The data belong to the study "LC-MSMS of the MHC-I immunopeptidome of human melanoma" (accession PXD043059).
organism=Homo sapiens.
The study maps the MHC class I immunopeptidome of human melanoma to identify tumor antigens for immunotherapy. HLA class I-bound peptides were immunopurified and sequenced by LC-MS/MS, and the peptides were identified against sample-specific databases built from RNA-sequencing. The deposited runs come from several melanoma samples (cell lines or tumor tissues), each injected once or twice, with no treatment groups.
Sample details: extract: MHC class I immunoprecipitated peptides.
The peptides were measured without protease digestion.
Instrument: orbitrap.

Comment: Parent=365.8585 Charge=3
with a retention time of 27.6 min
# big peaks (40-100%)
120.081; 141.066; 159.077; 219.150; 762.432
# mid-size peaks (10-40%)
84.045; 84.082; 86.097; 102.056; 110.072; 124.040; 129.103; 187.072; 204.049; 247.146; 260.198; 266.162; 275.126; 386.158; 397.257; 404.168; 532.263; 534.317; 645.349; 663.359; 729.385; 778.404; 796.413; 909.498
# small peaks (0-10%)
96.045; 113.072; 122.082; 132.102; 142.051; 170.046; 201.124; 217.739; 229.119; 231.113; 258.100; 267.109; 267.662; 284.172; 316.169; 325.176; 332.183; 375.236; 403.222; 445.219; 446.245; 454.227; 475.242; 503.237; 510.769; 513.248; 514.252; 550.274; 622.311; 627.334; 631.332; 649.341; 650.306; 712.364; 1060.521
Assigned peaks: 132.102 -> y1 +I, 260.198 -> y2 +K, 397.257 -> y3 +H, 534.317 -> y4 +H, 267.662 -> y4++, 663.359 -> y5 +E, 332.183 -> y5++, 762.432 -> y6 +V, 909.498 -> y7 +F, 187.072 -> b2 +GE, 645.349 -> y5-H2O, 446.245 -> y7-H2O++, 510.769 -> y8-H2O++, 159.077 -> a2, 201.124 -> internal VE-CO, 219.150 -> internal FV-CO, 229.119 -> internal VE, 247.146 -> internal FV, 266.162 -> internal HK, 267.109 -> internal EH, 275.126 -> internal HH, 386.158 -> internal EHH-H2O, 403.222 -> internal HHK, 404.168 -> internal EHH, 503.237 -> internal VEHH, 513.248 -> internal FVEH, 532.263 -> internal EHHK, 84.045 -> immonium E-H2O, 84.082 -> immonium K-NH3, 86.097 -> immonium L/I, 102.056 -> immonium E, 110.072 -> immonium H, 120.081 -> immonium F
ID: GEFVEHHKI [secure]
Formula: C50H74N14O14 | Share of listed intensity explained: 70% | Backbone bonds with an ion: 7 of 8 | Order taken from the database: G1-E2